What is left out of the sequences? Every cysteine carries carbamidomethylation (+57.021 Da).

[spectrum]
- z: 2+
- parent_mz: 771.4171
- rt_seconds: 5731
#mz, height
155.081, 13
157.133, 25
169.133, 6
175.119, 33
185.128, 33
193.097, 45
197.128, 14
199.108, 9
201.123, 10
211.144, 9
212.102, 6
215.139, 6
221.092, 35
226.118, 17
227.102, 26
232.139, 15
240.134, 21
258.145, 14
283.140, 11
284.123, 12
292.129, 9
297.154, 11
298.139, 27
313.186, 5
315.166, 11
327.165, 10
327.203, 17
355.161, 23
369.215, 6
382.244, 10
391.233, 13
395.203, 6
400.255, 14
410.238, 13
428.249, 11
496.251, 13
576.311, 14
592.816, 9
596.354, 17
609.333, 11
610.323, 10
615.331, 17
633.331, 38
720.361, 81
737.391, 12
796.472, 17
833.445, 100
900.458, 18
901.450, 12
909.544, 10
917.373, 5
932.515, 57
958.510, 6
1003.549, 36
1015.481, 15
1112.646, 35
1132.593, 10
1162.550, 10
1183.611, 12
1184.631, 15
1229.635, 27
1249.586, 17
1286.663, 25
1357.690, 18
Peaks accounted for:
mz,ion
175.119,y1 +R
232.139,y2 +G
576.311,y6
633.331,y7 +G
720.361,y8 +S
833.445,y9 +L
932.515,y10 +V
1003.549,y11 +A
1132.593,y12 +E
1229.635,y13 +P
615.331,y13(2+)
1286.663,y14 +G
1357.690,y15 +A
185.128,b2 +AL
313.186,b4 +AG
410.238,b5 +P
610.323,b7 +EA
157.133,a2
382.244,a5
155.081,internal GP
199.108,internal PE-CO
201.123,internal LS
226.118,internal AGP
227.102,internal PE
240.134,internal LSG-H2O
258.145,internal LSG
284.123,internal GPE
298.139,internal PEA
315.166,internal GSGL
355.161,internal AGPE
Peptide call: ALAGPEAVLSGSGLSGR
Estimated probability: 99%
Formula: C65H112N20O23 | Calculated mass: 1540.8209 Da | Precursor error: -0.8 ppm | Share of listed intensity explained: 62% | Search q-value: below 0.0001 | Taxon: Ruegeria pomeroyi | Residues whose order the peaks leave open: A1-L2, S12-S15
Probably co-isolated: GYASFDYQLTGYR/2 at m/z 770.85, with b2 221.092, b3 292.129, y3 395.203, y4 496.251, y5 609.333, y6 737.391, y7 900.458, y8 1015.481, y9 1162.550, y10 1249.586

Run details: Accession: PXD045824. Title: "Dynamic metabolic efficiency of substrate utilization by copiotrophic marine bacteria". Species in the dataset: Alteromonas macleodii and Ruegeria pomeroyi DSS-3. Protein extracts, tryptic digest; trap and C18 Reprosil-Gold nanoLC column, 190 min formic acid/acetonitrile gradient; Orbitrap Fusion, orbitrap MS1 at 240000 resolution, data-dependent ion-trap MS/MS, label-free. Conditions of this sample: strain: DSS-3; material: cells; medium: acetate. The peptides come from proteins digested with trypsin. Spectra were acquired on Orbitrap Fusion.